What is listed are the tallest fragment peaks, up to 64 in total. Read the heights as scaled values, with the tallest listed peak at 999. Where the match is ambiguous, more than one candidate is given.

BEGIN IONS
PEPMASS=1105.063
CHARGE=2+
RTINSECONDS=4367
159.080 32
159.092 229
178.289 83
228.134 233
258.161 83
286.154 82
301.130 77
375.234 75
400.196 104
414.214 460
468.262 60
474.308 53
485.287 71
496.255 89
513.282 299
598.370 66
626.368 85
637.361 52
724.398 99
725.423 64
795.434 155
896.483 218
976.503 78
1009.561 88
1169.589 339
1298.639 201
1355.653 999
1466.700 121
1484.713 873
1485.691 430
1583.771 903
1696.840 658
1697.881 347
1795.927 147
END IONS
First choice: LNWVIVEGEC[Carbamidomethyl]LTASYVVTR [very likely, 90%]
Modifications: carbamidomethylation on C10
Formula: C99H157N25O30S
Bonds covered: 15 of 18
Measured neutral mass: 2208.111 Da
Marked peaks:
| m/z | ion |
|---|---|
| 1355.653 | y12 |
| 1583.771 | y14 |
| 1484.713 | y13 |
| 1696.840 | y15 |
| 414.214 | b3 |
| 1169.589 | y10 |
| 513.282 | b4 |
| 228.134 | b2 |
| 159.092 | Imm-W |
| 896.483 | y8 |
| 1298.639 | y11 |
| 795.434 | y7 |
| 1795.927 | y16 |
| 1466.700 | y13-18 |
| 400.196 | int NWV |
| 724.398 | y6 |
| 496.255 | b4-17 |
| 1009.561 | y9 |
| 626.368 | b5 |
| 258.161 | y2-18 |
| 286.154 | int WV |
| 301.130 | int NW |
| 375.234 | y3 |
| 485.287 | a4 |
| 598.370 | a5 |
| 725.423 | b6 |
| 474.308 | y4 |
| 637.361 | y5 |

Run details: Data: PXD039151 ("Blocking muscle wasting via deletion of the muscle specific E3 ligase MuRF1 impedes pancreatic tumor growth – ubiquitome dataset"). Species sampled: Mus musculus. Conditions of this sample: material: tibialis anterior muscle (pooled); extract: diGly (K-ε-GG) ubiquitin remnant peptide enrichment. Protease for the digest: trypsin. The peptide ions were fragmented by HCD; the mass spectrometer was Orbitrap Fusion Lumos.